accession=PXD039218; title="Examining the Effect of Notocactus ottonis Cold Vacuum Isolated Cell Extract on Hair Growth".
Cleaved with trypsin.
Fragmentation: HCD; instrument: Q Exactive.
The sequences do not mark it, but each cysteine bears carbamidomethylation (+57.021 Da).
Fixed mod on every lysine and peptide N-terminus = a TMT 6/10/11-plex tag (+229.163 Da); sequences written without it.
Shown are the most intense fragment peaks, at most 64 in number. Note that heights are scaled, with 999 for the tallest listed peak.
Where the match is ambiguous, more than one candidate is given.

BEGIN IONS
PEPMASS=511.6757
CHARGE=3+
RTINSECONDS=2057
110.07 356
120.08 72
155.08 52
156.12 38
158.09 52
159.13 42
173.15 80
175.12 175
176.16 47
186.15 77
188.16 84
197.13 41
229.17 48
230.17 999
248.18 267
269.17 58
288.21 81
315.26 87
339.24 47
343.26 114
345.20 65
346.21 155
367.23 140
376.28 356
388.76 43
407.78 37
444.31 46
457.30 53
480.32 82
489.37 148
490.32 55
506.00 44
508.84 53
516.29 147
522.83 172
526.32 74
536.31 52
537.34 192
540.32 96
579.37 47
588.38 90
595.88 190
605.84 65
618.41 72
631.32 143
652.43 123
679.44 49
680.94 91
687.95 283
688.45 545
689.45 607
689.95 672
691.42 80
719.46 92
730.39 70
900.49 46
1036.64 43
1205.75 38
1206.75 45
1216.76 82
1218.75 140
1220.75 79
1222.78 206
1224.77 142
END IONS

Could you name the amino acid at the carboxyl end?
Residue: lysine (K).

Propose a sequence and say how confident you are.
LNKTELK, 99%

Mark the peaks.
[(376.28, "y1"), (489.37, "y2"), (618.41, "y3"), (719.46, "y4"), (595.88, "y6^2"), (343.26, "b1"), (457.30, "b2"), (407.78, "b3^2"), (522.83, "b5^2"), (579.37, "b6^2"), (315.26, "a1"), (506.00, "p-17^3"), (230.17, "tag ion")]